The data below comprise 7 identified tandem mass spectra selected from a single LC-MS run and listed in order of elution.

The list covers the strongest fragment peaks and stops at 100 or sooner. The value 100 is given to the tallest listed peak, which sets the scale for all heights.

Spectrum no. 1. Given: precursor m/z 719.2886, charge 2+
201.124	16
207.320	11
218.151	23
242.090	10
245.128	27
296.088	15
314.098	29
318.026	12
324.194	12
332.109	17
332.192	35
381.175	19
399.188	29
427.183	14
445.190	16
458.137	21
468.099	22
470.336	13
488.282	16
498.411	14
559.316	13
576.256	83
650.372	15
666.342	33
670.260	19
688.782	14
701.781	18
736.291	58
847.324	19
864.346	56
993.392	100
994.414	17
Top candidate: EDSIEQC(cam)PSC(cam)GR - fairly confident, 90%
Assignments: int. SI (201.124); b3-18 (314.098); b3 (332.109); b4-18 (427.183); b4 (445.190); y5 (576.256); y6 (736.291); y7-17 (847.324); y7 (864.346); y8 (993.392)

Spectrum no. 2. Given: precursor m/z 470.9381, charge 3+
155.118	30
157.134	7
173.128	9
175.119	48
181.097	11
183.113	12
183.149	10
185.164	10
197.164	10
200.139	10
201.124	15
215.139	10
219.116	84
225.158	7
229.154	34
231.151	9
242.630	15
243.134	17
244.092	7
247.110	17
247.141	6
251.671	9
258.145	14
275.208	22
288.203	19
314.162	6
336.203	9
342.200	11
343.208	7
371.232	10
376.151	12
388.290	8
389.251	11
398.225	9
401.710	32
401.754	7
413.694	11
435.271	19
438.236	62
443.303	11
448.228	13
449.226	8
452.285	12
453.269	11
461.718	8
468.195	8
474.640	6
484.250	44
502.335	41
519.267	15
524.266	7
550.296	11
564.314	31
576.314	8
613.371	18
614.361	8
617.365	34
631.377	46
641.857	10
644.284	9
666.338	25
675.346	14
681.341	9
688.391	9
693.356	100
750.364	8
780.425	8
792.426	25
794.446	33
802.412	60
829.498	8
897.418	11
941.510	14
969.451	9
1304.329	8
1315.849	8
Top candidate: KLEVFYENIKK - confident, 99%
Assignments: b2-17 (225.158); y4^2 (251.671); y2 (275.208); int. LEV (342.200); b3 (371.232); y3 (388.290); b4-18 (452.285); b4-17 (453.269); y4 (502.335); y9-18^2 (576.314); y5-18 (613.371); b5 (617.365); y5 (631.377); y10^2 (641.857); b6 (780.425); y6 (794.446); y7 (941.510)

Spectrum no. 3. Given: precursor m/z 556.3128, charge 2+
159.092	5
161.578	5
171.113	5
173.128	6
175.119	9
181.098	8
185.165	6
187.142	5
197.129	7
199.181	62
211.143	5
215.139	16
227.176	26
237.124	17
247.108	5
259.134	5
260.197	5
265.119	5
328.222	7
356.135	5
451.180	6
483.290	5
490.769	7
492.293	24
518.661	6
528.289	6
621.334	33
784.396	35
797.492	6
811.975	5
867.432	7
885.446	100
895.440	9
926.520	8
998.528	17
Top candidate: LLTYEGIFR - confident, 99%
Assignments: int. GI (171.113); y1 (175.119); int. LT-28 (187.142); int. LT-18 (197.129); a2 (199.181); int. LT (215.139); b2 (227.176); int. TY-28 (237.124); int. TY-18 (247.108); int. TY (265.119); b3 (328.222); int. TYEG (451.180); y8-18^2 (490.769); y4 (492.293); y5 (621.334); y6 (784.396); y7-18 (867.432); y7 (885.446); y8 (998.528)

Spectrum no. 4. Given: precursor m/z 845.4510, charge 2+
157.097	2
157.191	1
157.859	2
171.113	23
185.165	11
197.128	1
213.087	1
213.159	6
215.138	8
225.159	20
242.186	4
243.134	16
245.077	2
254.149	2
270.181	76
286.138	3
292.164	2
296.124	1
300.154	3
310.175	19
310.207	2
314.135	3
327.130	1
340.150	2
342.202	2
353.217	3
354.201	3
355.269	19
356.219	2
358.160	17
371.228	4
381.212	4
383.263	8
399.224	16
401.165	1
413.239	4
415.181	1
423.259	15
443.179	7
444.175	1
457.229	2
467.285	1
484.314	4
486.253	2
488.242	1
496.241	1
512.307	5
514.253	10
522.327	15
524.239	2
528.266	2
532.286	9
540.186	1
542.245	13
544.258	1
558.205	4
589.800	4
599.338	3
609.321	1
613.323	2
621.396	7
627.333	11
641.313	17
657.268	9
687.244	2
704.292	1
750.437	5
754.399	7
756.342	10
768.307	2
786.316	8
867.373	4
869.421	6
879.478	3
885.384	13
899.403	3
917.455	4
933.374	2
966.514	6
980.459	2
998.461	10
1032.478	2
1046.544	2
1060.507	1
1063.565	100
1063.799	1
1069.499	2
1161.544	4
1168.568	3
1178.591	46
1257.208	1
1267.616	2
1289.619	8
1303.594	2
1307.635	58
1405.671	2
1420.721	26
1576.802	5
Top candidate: IGVIEDPSEEVVIYK - confident, 99%
Assignments: int. GV (157.097); b2 (171.113); int. VI-28 (185.165); int. DP (213.087); int. VI (213.159); int. IE-28 (215.138); a3 (242.186); int. IE (243.134); int. ED (245.077); b3 (270.181); y2-18 (292.164); int. PSE-18 (296.124); y2 (310.175); int. PSE (314.135); int. IED-18 (340.150); int. VIE (342.202); a4 (355.269); int. IED (358.160); b4 (383.263); int. GVIE (399.224); y3 (423.259); int. PSEE (443.179); int. VIED (457.229); a5 (484.314); b5 (512.307); y4 (522.327); y9^2 (532.286); int. PSEEV (542.245); y10^2 (589.800); a6 (599.338); b6-18 (609.321); y5 (621.396); b6 (627.333); int. PSEEVV (641.313); y6 (750.437); y7 (879.478); y8 (966.514); y9-17 (1046.544); y9 (1063.565); b10 (1069.499); b11 (1168.568); y10 (1178.591); y11-18 (1289.619); y11 (1307.635); y12 (1420.721); y14 (1576.802)

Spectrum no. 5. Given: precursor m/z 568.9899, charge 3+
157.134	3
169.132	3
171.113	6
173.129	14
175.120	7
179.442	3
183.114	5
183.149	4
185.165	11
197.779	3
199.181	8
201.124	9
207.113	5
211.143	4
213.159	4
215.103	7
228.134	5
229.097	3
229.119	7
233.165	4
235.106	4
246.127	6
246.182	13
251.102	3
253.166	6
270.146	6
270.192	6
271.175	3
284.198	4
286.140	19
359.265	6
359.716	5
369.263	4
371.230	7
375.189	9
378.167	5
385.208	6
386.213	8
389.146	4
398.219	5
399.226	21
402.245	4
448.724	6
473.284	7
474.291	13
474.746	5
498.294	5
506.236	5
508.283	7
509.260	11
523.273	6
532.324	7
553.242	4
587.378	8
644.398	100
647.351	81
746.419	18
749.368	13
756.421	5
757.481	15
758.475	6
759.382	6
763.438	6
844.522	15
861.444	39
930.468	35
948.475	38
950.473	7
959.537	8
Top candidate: IRVYDVDSLGIDLVK - confident, 99%
Assignments: int. LG (171.113); int. SL-28 (173.129); int. SL-18 (183.114); int. LV-28 (185.165); int. SL (201.124); int. LV (213.159); int. DV (215.103); int. ID (229.119); y2 (246.182); b2-17 (253.166); b2 (270.192); int. LGI (284.198); int. GID (286.140); y3 (359.265); b3 (369.263); int. SLGI (371.230); int. VYD (378.167); int. LGID (399.226); y4 (474.291); b8^2 (474.746); b4 (532.324); y5 (587.378); y6 (644.398); b5 (647.351); b6 (746.419); y7 (757.481); y8 (844.522); b7 (861.444); b8-18 (930.468); b8 (948.475); y9 (959.537)

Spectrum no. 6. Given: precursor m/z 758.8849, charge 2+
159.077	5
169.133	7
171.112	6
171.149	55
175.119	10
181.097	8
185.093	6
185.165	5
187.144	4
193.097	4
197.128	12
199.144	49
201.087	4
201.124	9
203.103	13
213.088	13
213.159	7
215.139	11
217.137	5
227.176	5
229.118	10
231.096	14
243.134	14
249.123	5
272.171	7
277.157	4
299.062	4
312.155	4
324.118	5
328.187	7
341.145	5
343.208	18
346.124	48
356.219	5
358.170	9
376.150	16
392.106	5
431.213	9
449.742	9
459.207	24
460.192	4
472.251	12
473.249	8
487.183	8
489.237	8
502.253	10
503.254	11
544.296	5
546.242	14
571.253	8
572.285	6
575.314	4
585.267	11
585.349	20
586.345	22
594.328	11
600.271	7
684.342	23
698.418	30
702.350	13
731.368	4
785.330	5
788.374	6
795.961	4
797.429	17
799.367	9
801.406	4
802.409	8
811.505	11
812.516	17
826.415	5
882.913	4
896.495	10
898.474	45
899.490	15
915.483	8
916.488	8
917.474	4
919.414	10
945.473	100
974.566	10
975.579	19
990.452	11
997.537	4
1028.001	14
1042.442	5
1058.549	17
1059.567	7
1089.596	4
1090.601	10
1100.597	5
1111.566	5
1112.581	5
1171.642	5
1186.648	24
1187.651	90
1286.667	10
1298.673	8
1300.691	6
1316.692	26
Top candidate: TEDLLPLC(cam)EALDK - fairly confident, 90%
Assignments: a2 (203.103); b2-18 (213.088); b2 (231.096); b3 (346.124); a4 (431.213); b4 (459.207); a5 (544.296); b5 (572.285); y5 (575.314); y8 (945.473); y9 (1058.549); y10 (1171.642); y11 (1286.667)
Probable co-eluting peptide: VVEPDYLLLEAPR, 2+, precursor 757.42. Ions: y1 (175.119); b2 (199.144); y2 (272.171); b3 (328.187); y3 (343.208); y4 (472.251); y6 (698.418); y7 (811.505); y8 (974.566); y9 (1089.596); y10 (1186.648)

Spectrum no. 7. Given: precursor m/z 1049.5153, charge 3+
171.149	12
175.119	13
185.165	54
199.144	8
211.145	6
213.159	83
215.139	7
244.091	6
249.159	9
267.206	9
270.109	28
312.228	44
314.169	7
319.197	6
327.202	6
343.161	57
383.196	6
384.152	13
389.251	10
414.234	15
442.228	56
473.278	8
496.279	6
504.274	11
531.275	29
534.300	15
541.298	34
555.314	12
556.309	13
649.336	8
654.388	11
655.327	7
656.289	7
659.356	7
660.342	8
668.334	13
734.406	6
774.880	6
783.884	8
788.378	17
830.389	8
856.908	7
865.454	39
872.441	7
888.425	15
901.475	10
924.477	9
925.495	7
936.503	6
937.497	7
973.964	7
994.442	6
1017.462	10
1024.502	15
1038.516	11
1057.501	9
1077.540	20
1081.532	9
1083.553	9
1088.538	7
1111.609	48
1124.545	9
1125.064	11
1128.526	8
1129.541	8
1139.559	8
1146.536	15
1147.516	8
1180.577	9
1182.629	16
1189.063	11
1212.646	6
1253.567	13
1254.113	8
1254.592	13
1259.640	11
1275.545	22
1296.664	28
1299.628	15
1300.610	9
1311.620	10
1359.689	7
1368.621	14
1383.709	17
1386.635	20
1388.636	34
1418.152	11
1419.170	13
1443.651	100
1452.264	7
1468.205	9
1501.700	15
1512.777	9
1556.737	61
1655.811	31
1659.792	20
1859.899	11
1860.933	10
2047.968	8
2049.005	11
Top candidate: VLVVDDEESITSSLSAILEEEGYHPDTAK - confident, 99%
Assignments: a2 (185.165); b2 (213.159); b3 (312.228); int. VVD (314.169); y3 (319.197); y5 (531.275); y6 (668.334); y15^2 (830.389); y8 (888.425); y18^2 (973.964); y9 (1017.462); y19^2 (1024.502); b10-18 (1081.532); y21^2 (1124.545); y22-17^2 (1180.577); y22^2 (1189.063); y11 (1275.545); b24-18^2 (1299.628); y25^2 (1368.621); y12 (1388.636); y26^2 (1418.152); y13 (1501.700); y15 (1659.792); y17 (1859.899); y19 (2047.968)

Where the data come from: The sample was obtained from Aquifex aeolicus. Recorded for this sample: strain: VF5; material: cells; medium: SME mineral medium with H2/CO2 and thiosulfate; time: late exponential phase; extract: soluble fraction. Protease used: trypsin. Instrument = Q Exactive; fragmentation = HCD.